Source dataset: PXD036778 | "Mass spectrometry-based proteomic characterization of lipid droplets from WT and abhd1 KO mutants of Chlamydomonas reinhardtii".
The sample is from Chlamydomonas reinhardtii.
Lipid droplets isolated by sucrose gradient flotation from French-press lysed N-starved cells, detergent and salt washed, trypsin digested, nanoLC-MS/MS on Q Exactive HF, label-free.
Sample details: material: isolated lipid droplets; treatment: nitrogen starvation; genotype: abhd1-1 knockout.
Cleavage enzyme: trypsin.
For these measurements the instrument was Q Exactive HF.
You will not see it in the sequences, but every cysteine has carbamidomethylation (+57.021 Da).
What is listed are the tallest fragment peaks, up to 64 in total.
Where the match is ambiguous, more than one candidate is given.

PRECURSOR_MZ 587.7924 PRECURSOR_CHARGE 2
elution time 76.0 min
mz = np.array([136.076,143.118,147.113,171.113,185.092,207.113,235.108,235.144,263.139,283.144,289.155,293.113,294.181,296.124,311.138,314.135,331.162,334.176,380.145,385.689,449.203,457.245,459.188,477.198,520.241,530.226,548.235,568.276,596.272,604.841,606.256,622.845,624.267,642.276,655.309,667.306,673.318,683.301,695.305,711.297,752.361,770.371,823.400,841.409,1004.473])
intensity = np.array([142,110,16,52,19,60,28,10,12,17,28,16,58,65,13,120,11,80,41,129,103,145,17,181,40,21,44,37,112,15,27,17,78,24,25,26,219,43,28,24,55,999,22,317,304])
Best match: AVYAPSEYFK [near certain]
PTMs: none | Intensity explained: 85% | Backbone bonds with an ion: 7 of 9 | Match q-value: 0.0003 | Protein: Uncharacterized protein (CHLRE_03g157700v5, A8J7H8) | Location: 12-21 | Order not shown by the fragments: A1-V2, S6-E7
Assignments: 147.113: y1 +K, 294.181: y2 +F, 457.245: y3 +Y, 673.318: y5 +SE, 770.371: y6 +P, 385.689: y6(2+), 841.409: y7 +A, 1004.473: y8 +Y, 171.113: b2 +AV, 334.176: b3 +Y, 568.276: y4-H2O, 655.309: y5-H2O, 752.361: y6-H2O, 823.400: y7-H2O, 143.118: a2, 185.092: internal PS, 207.113: internal YA-CO, 235.108: internal YA, 235.144: internal VY-CO, 263.139: internal VY, 283.144: internal YF-CO, 293.113: internal EY, 296.124: internal PSE-H2O, 311.138: internal YF, 314.135: internal PSE, 380.145: internal SEY, 477.198: internal PSEY, 624.267: internal PSEYF, 136.076: Y immonium